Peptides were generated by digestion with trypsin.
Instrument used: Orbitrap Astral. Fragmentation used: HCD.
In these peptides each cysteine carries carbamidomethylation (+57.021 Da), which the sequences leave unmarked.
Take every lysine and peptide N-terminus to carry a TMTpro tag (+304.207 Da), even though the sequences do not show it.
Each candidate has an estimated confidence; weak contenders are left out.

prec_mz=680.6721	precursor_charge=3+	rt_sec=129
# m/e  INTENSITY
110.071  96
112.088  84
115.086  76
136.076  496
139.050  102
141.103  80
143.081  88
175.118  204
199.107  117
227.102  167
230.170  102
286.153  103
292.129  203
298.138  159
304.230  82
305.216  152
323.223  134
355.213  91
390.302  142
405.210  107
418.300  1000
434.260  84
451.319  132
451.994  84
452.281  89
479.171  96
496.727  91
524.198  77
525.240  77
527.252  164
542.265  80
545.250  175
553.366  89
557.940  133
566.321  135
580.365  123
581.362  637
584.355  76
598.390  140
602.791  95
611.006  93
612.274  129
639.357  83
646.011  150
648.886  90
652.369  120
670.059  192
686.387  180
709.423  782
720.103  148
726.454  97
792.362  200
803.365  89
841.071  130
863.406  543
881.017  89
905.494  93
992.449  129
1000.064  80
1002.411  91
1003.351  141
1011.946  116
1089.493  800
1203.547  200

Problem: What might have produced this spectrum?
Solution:
* IYQQNPEAYSHTER	0.99

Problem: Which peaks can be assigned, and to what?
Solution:
m/z 175.118: y1
m/z 405.210: y3
m/z 542.265: y4
m/z 792.362: y6
m/z 863.406: y7
m/z 992.449: y8
m/z 496.727: y8++
m/z 1089.493: y9
m/z 545.250: y9++
m/z 1203.547: y10
m/z 418.300: b1
m/z 581.362: b2
m/z 709.423: b3
m/z 286.153: y2-H2O
m/z 525.240: y4-NH3
m/z 612.274: y5-NH3
m/z 803.365: y13-NH3++
m/z 390.302: a1
m/z 553.366: a2
m/z 199.107: internal-PE-CO
m/z 227.102: internal-PE
m/z 292.129: internal-YQ
m/z 298.138: internal-PEA
m/z 110.071: immonium H
m/z 112.088: immonium R-NH3
m/z 136.076: immonium Y
m/z 305.216: whole tag

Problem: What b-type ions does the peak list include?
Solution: b1, b2 and b3.

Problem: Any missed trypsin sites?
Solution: No missed sites.